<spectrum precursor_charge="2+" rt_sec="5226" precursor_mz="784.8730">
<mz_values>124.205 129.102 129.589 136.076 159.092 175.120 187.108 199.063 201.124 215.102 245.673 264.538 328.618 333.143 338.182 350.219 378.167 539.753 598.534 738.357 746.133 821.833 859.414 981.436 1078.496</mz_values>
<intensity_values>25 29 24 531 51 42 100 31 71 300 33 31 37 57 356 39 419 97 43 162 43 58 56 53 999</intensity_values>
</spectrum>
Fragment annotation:
175.12: y1
338.18: y2
738.36: y5
981.44: y8
1078.50: y9
539.75: y9²⁺
215.10: b2
378.17: b3
187.11: a2
136.08: Imm-Y
159.09: Imm-W
Proposed sequence: DVYLPAGDWVDYR
Match confidence: very high
Close rivals: none
Modifications: none
Monoisotopic mass: 1567.7307 Da
Share of listed intensity explained: 84%
Species: Candidatus Thiodictyon
Observed mass: 1567.731 Da
Stretches of unproven order: D1-V2, A6-D8, W9-D11

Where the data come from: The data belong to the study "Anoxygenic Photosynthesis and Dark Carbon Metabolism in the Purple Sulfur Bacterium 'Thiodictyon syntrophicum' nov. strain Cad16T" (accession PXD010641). The sample originates from Candidatus Thiodictyon syntrophicum str. Cad16. The sample: strain: Cad16T; genome: GCA_002813775.1; material: cells from in situ dialysis bag culture; medium: autotrophic Pfennig's medium II; setting: Lake Cadagno chemocline, in situ. The proteins were cleaved with trypsin. Fragmentation: HCD; instrument: Q Exactive.